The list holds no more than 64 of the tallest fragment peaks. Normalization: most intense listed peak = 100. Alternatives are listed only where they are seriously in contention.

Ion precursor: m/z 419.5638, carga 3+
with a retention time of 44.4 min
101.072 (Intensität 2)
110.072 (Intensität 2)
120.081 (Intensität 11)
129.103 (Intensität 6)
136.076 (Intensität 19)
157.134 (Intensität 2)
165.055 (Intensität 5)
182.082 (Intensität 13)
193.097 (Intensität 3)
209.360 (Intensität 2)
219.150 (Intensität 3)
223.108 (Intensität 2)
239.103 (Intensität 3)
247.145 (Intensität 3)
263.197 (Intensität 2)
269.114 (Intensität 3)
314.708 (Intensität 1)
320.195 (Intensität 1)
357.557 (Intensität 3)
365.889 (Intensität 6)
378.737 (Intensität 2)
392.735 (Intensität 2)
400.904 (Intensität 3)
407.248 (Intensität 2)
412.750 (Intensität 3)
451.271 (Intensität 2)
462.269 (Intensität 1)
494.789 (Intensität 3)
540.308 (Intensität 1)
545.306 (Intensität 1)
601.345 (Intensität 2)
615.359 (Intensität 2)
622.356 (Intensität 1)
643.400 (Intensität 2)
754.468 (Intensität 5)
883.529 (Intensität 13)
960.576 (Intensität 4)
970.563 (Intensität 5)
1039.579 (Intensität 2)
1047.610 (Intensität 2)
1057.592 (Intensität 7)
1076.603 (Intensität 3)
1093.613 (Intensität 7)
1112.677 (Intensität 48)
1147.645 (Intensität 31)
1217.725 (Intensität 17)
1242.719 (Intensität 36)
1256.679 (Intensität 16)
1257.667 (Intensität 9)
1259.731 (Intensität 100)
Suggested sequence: RRAEIKFSSY
P(correct): 90%
Modified residues: none; Chemical formula: C56H89N17O16; Calculated mass: 1255.6673 Da; Intensity explained: 23%; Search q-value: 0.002; Source protein: Prostaglandin E synthase 2 (PTGES2, Q9H7Z7); Location: 136-145; Species: Homo sapiens; Precursor neutral mass: 1255.670 Da; Order not fixed by the main ion series: R1-K6
Assigned peaks: 182.082 y1, 269.114 y2, 754.468 b6, 451.271 b7(2+), 494.789 b8(2+), 883.529 b7-H2O, 970.563 b8-H2O, 1057.592 b9-H2O, 1256.679 parent, 120.081 imm F, 136.076 imm Y

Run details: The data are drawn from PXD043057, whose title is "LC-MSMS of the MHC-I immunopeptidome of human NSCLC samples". The sample originates from Homo sapiens. Prep note: protease digestion skipped. Measured on orbitrap.